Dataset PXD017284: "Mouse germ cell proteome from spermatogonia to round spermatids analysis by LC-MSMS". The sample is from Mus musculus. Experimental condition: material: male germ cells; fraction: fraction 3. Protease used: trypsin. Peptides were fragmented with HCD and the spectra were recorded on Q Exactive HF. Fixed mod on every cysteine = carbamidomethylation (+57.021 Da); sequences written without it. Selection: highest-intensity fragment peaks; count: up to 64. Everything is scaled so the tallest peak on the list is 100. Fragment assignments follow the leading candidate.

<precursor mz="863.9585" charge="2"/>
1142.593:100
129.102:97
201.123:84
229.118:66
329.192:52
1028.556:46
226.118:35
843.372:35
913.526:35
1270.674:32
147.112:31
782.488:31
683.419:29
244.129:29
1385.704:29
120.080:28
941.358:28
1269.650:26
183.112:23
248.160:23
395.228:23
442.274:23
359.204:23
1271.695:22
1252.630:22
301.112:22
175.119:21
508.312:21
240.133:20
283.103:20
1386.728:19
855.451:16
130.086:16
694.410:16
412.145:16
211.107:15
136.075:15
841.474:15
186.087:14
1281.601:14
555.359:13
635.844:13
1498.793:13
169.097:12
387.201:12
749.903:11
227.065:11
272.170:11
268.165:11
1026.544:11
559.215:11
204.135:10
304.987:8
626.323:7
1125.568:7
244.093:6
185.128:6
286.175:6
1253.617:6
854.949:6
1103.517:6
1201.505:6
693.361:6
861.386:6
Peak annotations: 175.119 [y1], 201.123 [a2], 211.107 [b2-H2O], 229.118 [b2], 244.129 [internal DK], 268.165 [internal LGP], 272.170 [y2], 329.192 [y3], 442.274 [y4], 555.359 [y5], 635.844 [y11²⁺], 683.419 [y6], 693.361 [y12²⁺], 749.903 [y13²⁺], 782.488 [y7], 854.949 [parent-H2O²⁺], 855.451 [parent-NH3²⁺], 913.526 [y8], 1028.556 [y9], 1125.568 [y10-NH3], 1142.593 [y10], 1270.674 [y11], 1385.704 [y12], 1498.793 [y13]
Plausible peptides:
1. EVLDKNDMVQLLGPR [confident, 99%]
Modified residues: none
Elemental formula: C74H127N21O24S
Mass error: -3.4 ppm
Protein: Mitochondrial inner membrane m-AAA protease component AFG3L2 (Afg3l2, Q8JZQ2)
Residues: 733-747
Order not shown by the fragments: E1-V2